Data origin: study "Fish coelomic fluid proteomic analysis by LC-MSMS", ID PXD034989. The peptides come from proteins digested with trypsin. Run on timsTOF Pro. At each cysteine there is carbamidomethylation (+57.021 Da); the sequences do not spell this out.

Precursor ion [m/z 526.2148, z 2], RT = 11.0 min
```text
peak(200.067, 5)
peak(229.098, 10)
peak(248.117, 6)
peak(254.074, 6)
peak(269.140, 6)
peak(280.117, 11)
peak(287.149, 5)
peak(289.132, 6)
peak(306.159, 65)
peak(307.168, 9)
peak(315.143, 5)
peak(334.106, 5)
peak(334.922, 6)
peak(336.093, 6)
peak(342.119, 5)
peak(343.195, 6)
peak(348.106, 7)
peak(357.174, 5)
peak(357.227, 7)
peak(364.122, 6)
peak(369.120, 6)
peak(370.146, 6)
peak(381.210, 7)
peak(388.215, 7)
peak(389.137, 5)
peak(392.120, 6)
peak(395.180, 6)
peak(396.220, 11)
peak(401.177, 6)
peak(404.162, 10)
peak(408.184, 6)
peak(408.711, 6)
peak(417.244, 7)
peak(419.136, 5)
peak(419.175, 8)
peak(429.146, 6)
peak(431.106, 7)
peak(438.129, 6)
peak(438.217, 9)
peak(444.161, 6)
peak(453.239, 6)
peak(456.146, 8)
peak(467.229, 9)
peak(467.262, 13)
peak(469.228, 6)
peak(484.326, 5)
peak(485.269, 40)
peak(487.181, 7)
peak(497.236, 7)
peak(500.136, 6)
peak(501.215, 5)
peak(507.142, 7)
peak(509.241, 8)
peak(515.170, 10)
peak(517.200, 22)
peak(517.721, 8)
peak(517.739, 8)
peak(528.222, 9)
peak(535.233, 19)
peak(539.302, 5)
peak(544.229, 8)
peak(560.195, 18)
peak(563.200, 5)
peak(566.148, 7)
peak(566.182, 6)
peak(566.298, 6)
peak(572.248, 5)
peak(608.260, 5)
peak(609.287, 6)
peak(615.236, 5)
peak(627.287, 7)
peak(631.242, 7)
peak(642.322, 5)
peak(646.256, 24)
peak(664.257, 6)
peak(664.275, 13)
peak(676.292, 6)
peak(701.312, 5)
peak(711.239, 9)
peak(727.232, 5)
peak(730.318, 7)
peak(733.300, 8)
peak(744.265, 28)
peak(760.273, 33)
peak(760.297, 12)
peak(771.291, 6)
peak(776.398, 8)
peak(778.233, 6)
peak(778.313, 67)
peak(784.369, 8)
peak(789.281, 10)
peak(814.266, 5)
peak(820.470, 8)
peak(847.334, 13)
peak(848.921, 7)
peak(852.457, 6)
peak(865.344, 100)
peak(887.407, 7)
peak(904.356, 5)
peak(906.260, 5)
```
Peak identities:
| m/z | ion |
|---|---|
| 289.132 | y2-NH3 |
| 306.159 | y2 |
| 370.146 | b3-H2O |
| 404.162 | y3-NH3 |
| 517.200 | b4 |
| 535.233 | y4 |
| 631.242 | b5 |
| 646.256 | y5-H2O |
| 664.275 | y5 |
| 760.297 | y6-H2O |
| 778.313 | y6 |
| 847.334 | y7-H2O |
| 865.344 | y7 |
ID: WSNENDMR (high)
Calculated monoisotopic mass: 1050.4189 Da | Bond coverage: 6 of 7 | Residues the ladder does not order: M7-R8